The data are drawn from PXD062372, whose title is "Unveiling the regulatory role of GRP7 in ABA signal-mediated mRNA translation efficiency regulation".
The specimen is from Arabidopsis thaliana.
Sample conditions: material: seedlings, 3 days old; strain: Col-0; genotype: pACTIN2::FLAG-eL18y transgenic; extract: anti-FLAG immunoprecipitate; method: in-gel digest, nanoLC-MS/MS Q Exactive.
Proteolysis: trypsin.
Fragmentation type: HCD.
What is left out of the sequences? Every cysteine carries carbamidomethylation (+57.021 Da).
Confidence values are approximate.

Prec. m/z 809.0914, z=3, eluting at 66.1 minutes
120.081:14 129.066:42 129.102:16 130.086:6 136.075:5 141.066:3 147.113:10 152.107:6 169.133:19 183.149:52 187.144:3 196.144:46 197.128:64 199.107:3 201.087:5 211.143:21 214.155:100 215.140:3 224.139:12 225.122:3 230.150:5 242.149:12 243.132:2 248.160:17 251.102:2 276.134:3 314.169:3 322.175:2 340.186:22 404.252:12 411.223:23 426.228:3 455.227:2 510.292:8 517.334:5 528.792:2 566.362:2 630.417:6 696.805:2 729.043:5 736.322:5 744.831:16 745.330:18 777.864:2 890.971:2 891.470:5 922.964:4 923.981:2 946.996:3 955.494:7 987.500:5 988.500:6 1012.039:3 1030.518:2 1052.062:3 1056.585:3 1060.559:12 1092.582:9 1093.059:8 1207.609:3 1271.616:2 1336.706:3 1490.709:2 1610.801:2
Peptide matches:
#1 QIPIEAVFQKDEM[Oxidation]IDIIGVTK plus a sodium ion in place of a proton (+21.982 Da), site not determined (confidence 40%)
#2 something unlisted (confidence 60%)
What each peak is: [(120.081, "imm F"), (129.102, "y1-H2O"), (130.086, "y1-NH3"), (147.113, "y1"), (214.155, "a2"), (224.139, "b2-H2O"), (225.122, "b2-NH3"), (230.150, "y2-H2O"), (242.149, "b2"), (248.160, "y2"), (314.169, "int IEA"), (322.175, "b3-NH3"), (340.186, "int PIE"), (404.252, "y4"), (411.223, "int PIEA"), (510.292, "int PIEAV"), (517.334, "y5"), (630.417, "y6"), (955.494, "y17-CH4SO²⁺"), (987.500, "y17²⁺"), (1207.609, "y11-CH4SO"), (1271.616, "y11")]